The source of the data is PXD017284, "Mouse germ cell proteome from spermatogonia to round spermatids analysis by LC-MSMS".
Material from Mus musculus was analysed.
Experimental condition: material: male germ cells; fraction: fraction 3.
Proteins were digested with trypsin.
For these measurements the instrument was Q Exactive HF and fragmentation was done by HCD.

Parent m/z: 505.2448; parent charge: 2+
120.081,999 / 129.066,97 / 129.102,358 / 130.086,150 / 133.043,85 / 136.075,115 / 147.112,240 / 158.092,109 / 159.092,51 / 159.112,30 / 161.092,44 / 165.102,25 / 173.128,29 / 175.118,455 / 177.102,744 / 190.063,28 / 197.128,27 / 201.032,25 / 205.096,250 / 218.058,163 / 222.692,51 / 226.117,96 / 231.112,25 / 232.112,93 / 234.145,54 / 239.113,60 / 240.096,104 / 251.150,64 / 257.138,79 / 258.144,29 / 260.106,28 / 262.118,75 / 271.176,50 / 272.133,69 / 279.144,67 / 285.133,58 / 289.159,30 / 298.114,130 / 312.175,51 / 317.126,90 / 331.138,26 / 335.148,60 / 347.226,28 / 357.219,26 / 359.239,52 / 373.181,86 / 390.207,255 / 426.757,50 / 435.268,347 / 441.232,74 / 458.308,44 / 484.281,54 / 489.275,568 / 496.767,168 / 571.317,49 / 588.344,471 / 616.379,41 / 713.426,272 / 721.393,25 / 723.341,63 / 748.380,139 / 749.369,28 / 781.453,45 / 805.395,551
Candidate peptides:
1. GFGC[Carbamidomethyl]VVTNR - very high
PTMs: carbamidomethylation on C4; Share of listed intensity explained: 60%; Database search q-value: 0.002; Species: Mus musculus; Precursor neutral mass: 1008.475 Da; Termini: one end was not made by the enzyme; Residues the ladder does not order: G1-F2
Peaks accounted for: {"imm F": 120.08, "imm C(cam)": 133.04, "y1-NH3": 158.09, "y1": 175.12, "a2": 177.10, "int(GC[Carbamidomethyl]-CO)": 190.06, "b2": 205.10, "int(GC[Carbamidomethyl])": 218.06, "int(C[Carbamidomethyl]V-CO)": 232.11, "int(C[Carbamidomethyl]V)": 260.11, "b3": 262.12, "y2-NH3": 272.13, "y2": 289.16, "int(GC[Carbamidomethyl]V)": 317.13, "y3-NH3": 373.18, "y3": 390.21, "y4": 489.28, "y5-NH3": 571.32, "y5": 588.34, "y6": 748.38, "y7": 805.40}